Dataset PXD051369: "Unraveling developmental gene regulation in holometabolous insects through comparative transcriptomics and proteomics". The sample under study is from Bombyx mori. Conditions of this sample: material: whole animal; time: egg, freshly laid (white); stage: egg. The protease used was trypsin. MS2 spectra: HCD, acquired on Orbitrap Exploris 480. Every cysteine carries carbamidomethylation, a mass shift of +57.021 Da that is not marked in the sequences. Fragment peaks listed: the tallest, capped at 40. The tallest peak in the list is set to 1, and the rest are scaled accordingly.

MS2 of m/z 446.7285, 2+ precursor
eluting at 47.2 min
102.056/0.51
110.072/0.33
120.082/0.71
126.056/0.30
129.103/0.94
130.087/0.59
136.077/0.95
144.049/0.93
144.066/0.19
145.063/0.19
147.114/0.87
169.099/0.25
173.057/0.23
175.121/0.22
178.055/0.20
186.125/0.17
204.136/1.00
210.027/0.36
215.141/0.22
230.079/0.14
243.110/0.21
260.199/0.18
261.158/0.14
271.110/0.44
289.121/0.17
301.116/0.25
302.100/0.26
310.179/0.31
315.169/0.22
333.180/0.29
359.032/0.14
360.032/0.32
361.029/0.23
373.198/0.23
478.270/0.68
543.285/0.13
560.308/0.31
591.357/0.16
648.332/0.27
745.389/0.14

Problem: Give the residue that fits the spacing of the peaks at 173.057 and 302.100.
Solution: Subtraction gives 129.043, which matches the residue mass of glutamate (E) (129.043).

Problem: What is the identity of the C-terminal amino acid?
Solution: Lysine, symbol K.

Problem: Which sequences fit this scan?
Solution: DGEIPAYK (firm)

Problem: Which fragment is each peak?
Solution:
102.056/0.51 [imm E]
110.072/0.33 [?]
120.082/0.71 [?]
126.056/0.30 [?]
129.103/0.94 [y1-H2O]
130.087/0.59 [y1-NH3]
136.077/0.95 [imm Y]
144.049/0.93 [?]
144.066/0.19 [?]
145.063/0.19 [a2]
147.114/0.87 [y1]
169.099/0.25 [?]
173.057/0.23 [b2]
175.121/0.22 [?]
178.055/0.20 [?]
186.125/0.17 [?]
204.136/1.00 [?]
210.027/0.36 [?]
215.141/0.22 [?]
230.079/0.14 [?]
243.110/0.21 [?]
260.199/0.18 [?]
261.158/0.14 [?]
271.110/0.44 [?]
289.121/0.17 [?]
301.116/0.25 [?]
302.100/0.26 [b3]
310.179/0.31 [y2]
315.169/0.22 [?]
333.180/0.29 [?]
359.032/0.14 [?]
360.032/0.32 [?]
361.029/0.23 [?]
373.198/0.23 [?]
478.270/0.68 [y4]
543.285/0.13 [?]
560.308/0.31 [?]
591.357/0.16 [y5]
648.332/0.27 [?]
745.389/0.14 [?]

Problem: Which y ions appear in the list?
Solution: y1, y2, y4 and y5.

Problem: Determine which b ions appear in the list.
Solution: b2 and b3.

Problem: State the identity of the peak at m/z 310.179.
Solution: The peak at m/z 310.179 belongs to y2, i.e. the last 2 residues (YK), charge 1+.

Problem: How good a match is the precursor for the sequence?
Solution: Calculated m/z: 446.7242; error: +9.7 ppm.